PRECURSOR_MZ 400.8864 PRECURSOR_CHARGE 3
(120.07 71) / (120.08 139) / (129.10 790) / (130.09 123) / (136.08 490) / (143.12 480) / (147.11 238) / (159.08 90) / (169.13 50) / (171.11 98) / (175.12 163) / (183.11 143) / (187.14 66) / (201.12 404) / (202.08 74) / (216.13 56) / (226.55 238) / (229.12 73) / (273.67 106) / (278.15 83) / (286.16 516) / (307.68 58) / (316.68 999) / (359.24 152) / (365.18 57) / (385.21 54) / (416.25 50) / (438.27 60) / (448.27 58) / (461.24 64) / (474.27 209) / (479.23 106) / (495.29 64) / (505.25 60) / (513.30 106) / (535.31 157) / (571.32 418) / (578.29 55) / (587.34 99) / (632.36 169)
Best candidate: MKFENIYKK
Assignment confidence: 0.90
PTMs: none | Theoretical neutral mass: 1199.6373 Da | Precursor error: +0.1 ppm | Matched intensity: 27% | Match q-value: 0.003 | Protein: Na+/melibiose symporter-like transporter (Ferpe_0582, H9UB20) | Observed mass: 1199.637 Da | Order not fixed by the main ion series: K2-I6, Y7-K8
Annotated peaks: {"immonium F": 120.08, "y_1-H2O": 129.10, "y_1-NH3": 130.09, "immonium Y": 136.08, "y_1": 147.11, "y_3": 438.27, "y_8²⁺": 535.31}

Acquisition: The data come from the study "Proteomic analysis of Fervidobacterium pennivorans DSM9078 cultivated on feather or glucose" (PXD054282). The sample was obtained from Fervidobacterium pennivorans DSM 9078. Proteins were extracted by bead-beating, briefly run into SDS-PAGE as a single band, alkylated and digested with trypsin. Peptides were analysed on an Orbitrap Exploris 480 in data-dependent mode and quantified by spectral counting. Sample details: strain: DSM 9078; genome: CP003260. Enzyme used for proteolysis: trypsin. Instrument for these spectra: Orbitrap Exploris 480.